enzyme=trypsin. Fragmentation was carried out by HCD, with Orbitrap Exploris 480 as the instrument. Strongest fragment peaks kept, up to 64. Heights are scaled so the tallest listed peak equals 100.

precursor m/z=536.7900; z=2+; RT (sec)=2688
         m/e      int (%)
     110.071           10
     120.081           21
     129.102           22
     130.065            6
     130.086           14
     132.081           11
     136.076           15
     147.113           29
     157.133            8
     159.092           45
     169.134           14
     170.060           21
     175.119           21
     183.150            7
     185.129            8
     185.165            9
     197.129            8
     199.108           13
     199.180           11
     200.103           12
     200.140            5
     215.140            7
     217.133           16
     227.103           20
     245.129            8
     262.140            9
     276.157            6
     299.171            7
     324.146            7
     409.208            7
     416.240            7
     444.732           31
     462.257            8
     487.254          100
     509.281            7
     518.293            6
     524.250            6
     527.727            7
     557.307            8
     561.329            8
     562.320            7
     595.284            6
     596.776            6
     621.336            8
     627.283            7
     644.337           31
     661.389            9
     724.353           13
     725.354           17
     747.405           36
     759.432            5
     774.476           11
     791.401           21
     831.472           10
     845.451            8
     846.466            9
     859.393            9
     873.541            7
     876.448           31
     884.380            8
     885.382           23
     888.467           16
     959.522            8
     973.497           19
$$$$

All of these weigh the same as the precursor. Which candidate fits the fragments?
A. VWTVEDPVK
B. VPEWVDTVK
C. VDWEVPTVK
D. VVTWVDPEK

Choice B, VPEWVDTVK.

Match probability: 0.99
Fragment ions: 487.254 = y8²⁺, 159.092 = immonium W, 747.405 = y6, 876.448 = y7, 147.113 = y1, 129.102 = y1-H2O, 973.497 = y8, 169.134 = a2, 130.086 = y1-NH3, 197.129 = b2, 561.329 = y5, 462.257 = y4, 627.283 = internal PEWVD